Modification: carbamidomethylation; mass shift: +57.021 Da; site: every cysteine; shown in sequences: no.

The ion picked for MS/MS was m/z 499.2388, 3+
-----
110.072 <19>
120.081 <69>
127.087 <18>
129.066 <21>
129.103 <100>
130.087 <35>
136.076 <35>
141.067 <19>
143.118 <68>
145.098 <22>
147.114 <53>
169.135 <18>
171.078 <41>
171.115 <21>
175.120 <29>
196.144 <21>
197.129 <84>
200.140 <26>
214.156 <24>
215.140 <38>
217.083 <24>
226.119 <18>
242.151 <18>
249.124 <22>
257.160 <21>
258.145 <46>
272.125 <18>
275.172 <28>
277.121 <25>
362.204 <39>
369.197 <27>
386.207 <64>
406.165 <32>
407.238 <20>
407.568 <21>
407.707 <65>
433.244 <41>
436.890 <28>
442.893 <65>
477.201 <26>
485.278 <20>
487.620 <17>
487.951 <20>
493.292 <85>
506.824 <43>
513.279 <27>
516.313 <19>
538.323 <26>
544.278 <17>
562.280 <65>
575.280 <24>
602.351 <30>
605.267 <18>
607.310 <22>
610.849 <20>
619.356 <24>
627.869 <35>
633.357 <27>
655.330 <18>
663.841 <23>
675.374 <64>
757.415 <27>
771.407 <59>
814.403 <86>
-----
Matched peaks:
immonium F 120.08
y1-H2O 129.10
y1-NH3 130.09
y1 147.11
a2 249.12
y2-NH3 258.15
y2 275.17
b2 277.12
y3 362.20
b3 406.17
y4 433.24
y5-H2O 544.28
y5 562.28
y6 675.37
Shortlist:
1. FEESQAELEASQK (prob. 65%)
2. FEEAQSELEASQK (prob. 25%)
The evidence is split between these peptides.

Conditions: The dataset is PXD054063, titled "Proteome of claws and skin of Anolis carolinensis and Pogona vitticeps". Species in the dataset: Anolis carolinensis and Pogona vitticeps. The sample: material: back skin. Protein digestion was performed with trypsin. Precursors were fragmented using HCD; instrument: Orbitrap Exploris 480.